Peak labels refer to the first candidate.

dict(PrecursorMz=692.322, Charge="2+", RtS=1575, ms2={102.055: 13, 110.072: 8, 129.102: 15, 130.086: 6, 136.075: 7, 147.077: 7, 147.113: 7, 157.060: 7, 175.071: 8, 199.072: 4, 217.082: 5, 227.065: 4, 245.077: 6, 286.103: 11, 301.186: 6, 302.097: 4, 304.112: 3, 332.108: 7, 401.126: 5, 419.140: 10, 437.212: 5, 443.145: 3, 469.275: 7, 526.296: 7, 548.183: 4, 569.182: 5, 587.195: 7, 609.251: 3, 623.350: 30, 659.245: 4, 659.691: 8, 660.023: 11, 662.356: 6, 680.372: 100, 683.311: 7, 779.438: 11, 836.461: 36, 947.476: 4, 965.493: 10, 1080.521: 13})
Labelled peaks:
* 147.11 = y1
* 301.19 = y3
* 469.28 = y5
* 526.30 = y6
* 623.35 = y7
* 680.37 = y8
* 779.44 = y9
* 836.46 = y10
* 1080.52 = y12
* 175.07 = b2
* 304.11 = b3
* 419.14 = b4
* 548.18 = b5
* 129.10 = y1-H2O
* 130.09 = y1-NH3
* 157.06 = b2-H2O
* 286.10 = b3-H2O
* 401.13 = b4-H2O
* 587.20 = b6-H2O
* 147.08 = a2
* 683.31 = precursor-H2O++
* 199.07 = int SE-H2O
* 217.08 = int SE
* 227.07 = int ED-H2O
* 245.08 = int ED
* 302.10 = int DEG
* 332.11 = int SED
* 102.06 = imm E
Proposed peptides:
1) SSEDEGVGPGPAGPK, 0.99
Mods: none | Molecular formula: C57H90N16O24 | Share of listed intensity explained: 82% | Bonds covered: 11 of 14 | From protein: Microtubule-associated serine/threonine-protein kinase 3 (MAST3, O60307) | Residues: 792-806 | Taxon: Homo sapiens | Neutral mass: 1382.629 Da | Residues whose order the peaks leave open: P11-A12, G13-P14

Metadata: Sample source (organism): Homo sapiens. Sample details: material: brain; extract: sarkosyl-insoluble fraction; method: label-free LC-MS/MS, Q Exactive Plus. The proteins had been digested by trypsin. These are HCD spectra.